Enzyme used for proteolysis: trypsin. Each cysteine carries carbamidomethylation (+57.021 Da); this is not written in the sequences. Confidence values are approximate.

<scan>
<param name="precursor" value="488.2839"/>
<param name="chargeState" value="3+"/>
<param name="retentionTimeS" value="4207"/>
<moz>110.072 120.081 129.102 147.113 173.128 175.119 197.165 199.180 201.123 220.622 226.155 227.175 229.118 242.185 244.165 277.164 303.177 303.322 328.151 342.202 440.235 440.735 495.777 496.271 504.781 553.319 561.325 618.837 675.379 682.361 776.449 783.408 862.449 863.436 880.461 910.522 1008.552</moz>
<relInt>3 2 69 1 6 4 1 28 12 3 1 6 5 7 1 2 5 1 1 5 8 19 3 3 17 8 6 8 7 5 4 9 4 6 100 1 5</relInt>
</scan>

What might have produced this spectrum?
ILDIEPTKLHQR - high, 99%

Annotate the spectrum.
199.18 a2 | 504.78 y8++ | 618.84 y10++ | 440.24 y3 | 553.32 y4 | 675.38 y11++ | 561.33 y9++ | 227.18 b2 | 1008.55 y8 | 342.20 b3 | 303.18 y2 | 175.12 y1 | 220.62 y3++ | 496.27 y8-NH3++ | 110.07 immonium H | 495.78 y8-H2O++ | 277.16 y4++ | 328.15 int(EPT) | 910.52 b8